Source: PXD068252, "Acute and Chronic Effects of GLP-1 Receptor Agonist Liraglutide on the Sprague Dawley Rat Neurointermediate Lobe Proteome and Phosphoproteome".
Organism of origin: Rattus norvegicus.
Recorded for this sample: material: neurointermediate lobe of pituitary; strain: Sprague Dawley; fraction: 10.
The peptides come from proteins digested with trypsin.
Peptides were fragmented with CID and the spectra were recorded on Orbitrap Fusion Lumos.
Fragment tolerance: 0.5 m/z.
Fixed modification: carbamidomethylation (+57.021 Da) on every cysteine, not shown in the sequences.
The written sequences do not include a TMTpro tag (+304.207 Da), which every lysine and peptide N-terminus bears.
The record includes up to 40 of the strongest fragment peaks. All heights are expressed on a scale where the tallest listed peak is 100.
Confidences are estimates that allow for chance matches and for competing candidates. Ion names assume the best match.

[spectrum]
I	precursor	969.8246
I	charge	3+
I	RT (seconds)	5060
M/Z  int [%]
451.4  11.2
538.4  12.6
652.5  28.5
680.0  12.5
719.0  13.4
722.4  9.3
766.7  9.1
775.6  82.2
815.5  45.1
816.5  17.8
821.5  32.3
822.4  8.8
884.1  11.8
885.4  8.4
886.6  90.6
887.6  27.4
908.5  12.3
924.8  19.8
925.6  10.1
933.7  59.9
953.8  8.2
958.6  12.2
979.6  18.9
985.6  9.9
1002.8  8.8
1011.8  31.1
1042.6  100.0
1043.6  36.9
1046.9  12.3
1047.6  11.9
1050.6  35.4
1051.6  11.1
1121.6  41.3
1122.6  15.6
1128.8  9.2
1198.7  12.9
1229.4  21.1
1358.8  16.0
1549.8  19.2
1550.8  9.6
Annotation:
  1042.6 y7
  886.6 y5
  775.6 b13^2
  933.7 b16^2
  815.5 y4
  1121.6 b9
  1043.6 y7 M+1
  1050.6 b8
  821.5 b5
  1011.8 b18^2
  652.5 y3
  887.6 y5 M+1
  1229.4 b22^2
  1549.8 b13
  979.6 b7
  816.5 y4 M+1
  1358.8 y10
  1122.6 b9 M+1
  719.0 b12^2
  1198.7 y9
  538.4 y2
  680.0 y10^2
  1046.9 b19^2
  908.5 b6
  884.1 b15^2
  451.4 y1
  1051.6 b8 M+1
  985.6 y6
  1550.8 b13 M+1
  722.4 b4
  1128.8 b20^2
  822.4 b5 M+1
  1002.8 b18-H2O^2
Top hit: CAGEVSAAASNNICGVGVAYNSK (confident, 99%)
PTMs: only the fixed ones
Formula: C109[13C]14H201N31[15N]4O41S2
Theoretical neutral mass: 2906.4512 Da
Share of listed intensity explained: 92%
Bond coverage: 17 of 22
Protein match: Neuroendocrine convertase 2 (Pcsk2, P28841)
Location: 211-233
Measured neutral mass: 2906.452 Da
Order taken from the database: C1-E4, S10-N12